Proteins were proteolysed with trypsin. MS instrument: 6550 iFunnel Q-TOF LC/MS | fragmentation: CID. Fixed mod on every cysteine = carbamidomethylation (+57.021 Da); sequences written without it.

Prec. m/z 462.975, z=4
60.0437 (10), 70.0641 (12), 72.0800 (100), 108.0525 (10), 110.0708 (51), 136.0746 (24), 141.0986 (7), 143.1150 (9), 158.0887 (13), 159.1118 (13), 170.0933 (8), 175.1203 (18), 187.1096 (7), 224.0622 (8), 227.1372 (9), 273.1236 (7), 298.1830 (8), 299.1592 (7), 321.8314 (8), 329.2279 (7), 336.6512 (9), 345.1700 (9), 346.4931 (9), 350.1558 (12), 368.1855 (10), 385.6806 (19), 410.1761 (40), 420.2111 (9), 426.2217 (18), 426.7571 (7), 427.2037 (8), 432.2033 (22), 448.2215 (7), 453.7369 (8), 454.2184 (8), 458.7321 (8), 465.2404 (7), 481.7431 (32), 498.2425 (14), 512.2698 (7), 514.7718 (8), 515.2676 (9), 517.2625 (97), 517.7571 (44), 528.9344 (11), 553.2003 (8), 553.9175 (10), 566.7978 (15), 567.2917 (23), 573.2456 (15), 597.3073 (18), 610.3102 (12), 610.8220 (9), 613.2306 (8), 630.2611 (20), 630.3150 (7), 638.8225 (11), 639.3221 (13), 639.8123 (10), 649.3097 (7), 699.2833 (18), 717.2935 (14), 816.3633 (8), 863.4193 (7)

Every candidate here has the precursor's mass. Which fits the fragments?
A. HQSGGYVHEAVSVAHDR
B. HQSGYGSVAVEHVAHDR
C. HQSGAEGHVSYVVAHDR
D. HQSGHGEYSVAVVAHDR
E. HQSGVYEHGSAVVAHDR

Result: B, HQSGYGSVAVEHVAHDR. b and y ions with a match: 8 for A, 18 for B, 6 for C, 6 for D and 6 for E.

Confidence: 0.99
Identified fragments: 60.04 = immonium S; 72.08 = immonium V; 110.07 = immonium H; 136.07 = immonium Y; 159.11 = internal-SV-28; 175.12 = y1; 187.11 = internal-SV; 273.12 = y2-17; 299.16 = y5(2+); 410.18 = b4; 426.22 = y12(3+); 427.20 = y3; 432.20 = y7(2+); 481.74 = y8(2+); 498.24 = y4; 517.26 = y9(2+); 566.80 = y10(2+); 573.25 = b5; 597.31 = y5; 610.31 = y11(2+); 613.23 = b6-17; 630.26 = b6; 630.32 = y12-17(2+); 638.82 = y12(2+); 639.32 = y12(2+) iso1; 699.28 = b7-18; 717.29 = b7; 816.36 = b8; 863.42 = y7